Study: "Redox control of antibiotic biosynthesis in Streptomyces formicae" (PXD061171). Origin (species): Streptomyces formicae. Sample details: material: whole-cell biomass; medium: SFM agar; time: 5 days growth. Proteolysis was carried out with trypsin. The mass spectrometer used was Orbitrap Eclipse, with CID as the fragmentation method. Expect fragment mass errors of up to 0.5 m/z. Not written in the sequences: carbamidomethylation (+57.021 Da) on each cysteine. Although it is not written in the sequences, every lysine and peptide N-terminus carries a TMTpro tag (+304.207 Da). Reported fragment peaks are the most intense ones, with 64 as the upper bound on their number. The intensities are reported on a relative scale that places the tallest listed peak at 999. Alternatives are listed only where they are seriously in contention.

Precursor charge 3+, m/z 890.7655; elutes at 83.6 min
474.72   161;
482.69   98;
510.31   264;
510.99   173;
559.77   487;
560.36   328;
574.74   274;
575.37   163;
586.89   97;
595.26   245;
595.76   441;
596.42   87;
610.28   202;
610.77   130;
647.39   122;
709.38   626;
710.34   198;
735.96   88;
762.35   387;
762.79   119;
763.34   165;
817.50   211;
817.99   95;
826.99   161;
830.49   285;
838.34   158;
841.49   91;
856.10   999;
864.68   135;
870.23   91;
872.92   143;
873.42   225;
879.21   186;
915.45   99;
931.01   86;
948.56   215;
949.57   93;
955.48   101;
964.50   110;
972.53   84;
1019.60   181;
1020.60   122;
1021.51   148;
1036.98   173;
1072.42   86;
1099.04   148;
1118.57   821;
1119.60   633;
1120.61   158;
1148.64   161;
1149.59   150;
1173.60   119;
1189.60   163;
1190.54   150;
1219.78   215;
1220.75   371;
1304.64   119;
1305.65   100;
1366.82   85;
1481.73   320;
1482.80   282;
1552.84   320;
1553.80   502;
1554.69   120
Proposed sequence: LSAADWAEAFDAPGPGTPHNEGR
Reliability: near certain, 99%
Other possibilities: none
Monoisotopic mass: 2669.2795 Da
Backbone bonds with an ion: 12 of 22
Source protein: Superfamily I DNA and RNA helicase (KY5_0225c, A0A291Q149)
Protein positions: 334-356
Species: Streptomyces formicae
Residues whose order the peaks leave open: L1-A4, D5-W6, A9-F10, P15-G16, P18-H19, N20-R23
Assignments:
474.72   161 ?;
482.69   98 ?;
510.31   264 ?;
510.99   173 ?;
559.77   487 y11^2;
560.36   328 ?;
574.74   274 ?;
575.37   163 ?;
586.89   97 ?;
595.26   245 ?;
595.76   441 y12^2;
596.42   87 ?;
610.28   202 ?;
610.77   130 ?;
647.39   122 b4;
709.38   626 y6;
710.34   198 y6 isotope;
735.96   88 ?;
762.35   387 y15^2 or b5;
762.79   119 ?;
763.34   165 ?;
817.50   211 ?;
817.99   95 ?;
826.99   161 ?;
830.49   285 ?;
838.34   158 ?;
841.49   91 ?;
856.10   999 ?;
864.68   135 ?;
870.23   91 ?;
872.92   143 ?;
873.42   225 ?;
879.21   186 ?;
915.45   99 ?;
931.01   86 b16^2;
948.56   215 b6;
949.57   93 b6 isotope;
955.48   101 ?;
964.50   110 y9;
972.53   84 b17-H2O^2;
1019.60   181 b7;
1020.60   122 b7 isotope;
1021.51   148 y10;
1036.98   173 ?;
1072.42   86 ?;
1099.04   148 b19^2;
1118.57   821 y11;
1119.60   633 y11 isotope;
1120.61   158 ?;
1148.64   161 b8;
1149.59   150 ?;
1173.60   119 ?;
1189.60   163 y12;
1190.54   150 y12 isotope;
1219.78   215 ?;
1220.75   371 ?;
1304.64   119 y13;
1305.65   100 y13 isotope;
1366.82   85 b10;
1481.73   320 b11;
1482.80   282 b11 isotope;
1552.84   320 b12;
1553.80   502 ?;
1554.69   120 ?